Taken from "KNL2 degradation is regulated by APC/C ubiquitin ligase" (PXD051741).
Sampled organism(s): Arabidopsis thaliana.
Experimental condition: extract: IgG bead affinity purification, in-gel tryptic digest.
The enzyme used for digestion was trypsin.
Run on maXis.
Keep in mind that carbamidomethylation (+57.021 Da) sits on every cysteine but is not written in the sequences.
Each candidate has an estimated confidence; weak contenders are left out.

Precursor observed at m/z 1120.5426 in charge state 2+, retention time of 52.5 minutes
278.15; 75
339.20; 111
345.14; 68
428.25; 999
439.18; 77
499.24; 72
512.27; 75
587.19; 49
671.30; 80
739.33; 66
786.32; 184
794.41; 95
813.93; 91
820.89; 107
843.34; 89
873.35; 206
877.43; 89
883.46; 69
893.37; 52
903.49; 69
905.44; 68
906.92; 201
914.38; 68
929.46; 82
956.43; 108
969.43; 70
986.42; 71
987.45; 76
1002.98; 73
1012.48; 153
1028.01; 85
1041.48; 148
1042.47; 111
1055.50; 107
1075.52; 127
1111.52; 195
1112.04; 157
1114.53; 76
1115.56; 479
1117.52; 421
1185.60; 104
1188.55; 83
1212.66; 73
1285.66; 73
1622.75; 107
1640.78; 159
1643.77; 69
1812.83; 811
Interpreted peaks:
428.25 y4
1812.83 b17
906.92 b17++
1111.52 precursor-H2O++
786.32 b8
1112.04 precursor-NH3++
956.43 b10
1055.50 b11
1185.60 y10
843.34 b9
1028.01 y19++
671.30 b7
1002.98 b19-H2O++
499.24 b5
Best candidate: GQVVDGDN[Deamidated]GIVYTHQDIPIQA
Posterior probability: 0.85
Elemental formula: C97H150N26O35
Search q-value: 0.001
Precursor neutral mass: 2239.071 Da
Order taken from the database: G1-Q2, V3-D5, G6-D7, Y12-I17, P18-A21